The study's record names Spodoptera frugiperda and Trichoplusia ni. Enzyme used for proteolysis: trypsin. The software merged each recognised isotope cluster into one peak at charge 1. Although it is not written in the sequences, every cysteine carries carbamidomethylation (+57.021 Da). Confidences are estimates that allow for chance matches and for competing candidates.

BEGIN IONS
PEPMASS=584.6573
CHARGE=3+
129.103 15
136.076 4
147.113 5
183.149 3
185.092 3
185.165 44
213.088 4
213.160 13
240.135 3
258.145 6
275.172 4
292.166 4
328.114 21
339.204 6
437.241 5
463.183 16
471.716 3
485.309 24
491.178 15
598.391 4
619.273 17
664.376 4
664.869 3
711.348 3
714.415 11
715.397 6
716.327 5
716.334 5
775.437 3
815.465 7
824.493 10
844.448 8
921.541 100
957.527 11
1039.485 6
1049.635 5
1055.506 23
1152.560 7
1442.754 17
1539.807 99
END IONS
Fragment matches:
ion	m/z
y1	147.113
y2	275.172
y4	485.309
y5	598.391
y7	824.493
y8	921.541
y9	1049.635
y12	1442.754
y13	1539.807
b2	213.160
y1-H2O	129.103
y2-NH3	258.145
a2	185.165
int PD-CO	185.092
int PD	213.088
int YK	292.166
int PDD	328.114
int PIQ	339.204
int PPEI	437.241
int PDDY	491.178
int PDDYK	619.273
int PDDYKP	716.327
imm Y	136.076
Call: VIPDDYKPPEIPIQK
Certainty: 99%
Alternative assignments: none close
Formula: C82H130N18O24 | Calculated monoisotopic mass: 1750.9505 Da | Share of listed intensity explained: 78% | Cleavages seen: 9 of 14 | Protein: NudC domain-containing protein 3 (LOC113492086, A0A7E5VA71) | Position in protein: 143-157